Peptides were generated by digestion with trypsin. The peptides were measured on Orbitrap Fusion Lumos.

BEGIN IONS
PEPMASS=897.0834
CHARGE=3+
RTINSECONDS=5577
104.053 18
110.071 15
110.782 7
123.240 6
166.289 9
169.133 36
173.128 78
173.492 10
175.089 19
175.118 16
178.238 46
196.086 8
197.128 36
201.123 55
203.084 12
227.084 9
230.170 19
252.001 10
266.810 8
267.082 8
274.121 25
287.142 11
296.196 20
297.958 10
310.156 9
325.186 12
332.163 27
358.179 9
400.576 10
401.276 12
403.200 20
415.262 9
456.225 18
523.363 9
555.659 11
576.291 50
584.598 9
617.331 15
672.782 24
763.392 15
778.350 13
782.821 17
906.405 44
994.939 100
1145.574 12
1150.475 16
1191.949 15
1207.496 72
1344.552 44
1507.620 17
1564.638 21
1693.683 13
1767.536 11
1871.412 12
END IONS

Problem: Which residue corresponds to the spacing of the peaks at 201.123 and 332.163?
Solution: A gap of 131.040 fits methionine (M), residue mass 131.040.

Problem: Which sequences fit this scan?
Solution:
#1 SIMAAAGVPVVEGYHGEDQSDQC[Carbamidomethyl]LR (prob. 99%)

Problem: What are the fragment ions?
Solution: 104.053 = imm M | 110.071 = imm H | 169.133 = int(VP-CO) | 173.128 = a2 | 175.089 = int(MA-CO) | 175.118 = y1 | 197.128 = int(VP) | 201.123 = b2 | 203.084 = int(MA) | 274.121 = int(C[Carbamidomethyl]L) | 296.196 = int(VPV) | 325.186 = int(AGVP) | 332.163 = b3 | 403.200 = b4 | 456.225 = b5-H2O | 576.291 = y4 | 672.782 = y11^2+ | 778.350 = y6 | 782.821 = y13^2+ | 906.405 = y7 | 994.939 = y17^2+ | 1150.475 = y9 | 1207.496 = y10 | 1344.552 = y11 | 1507.620 = y12 | 1564.638 = y13 | 1693.683 = y14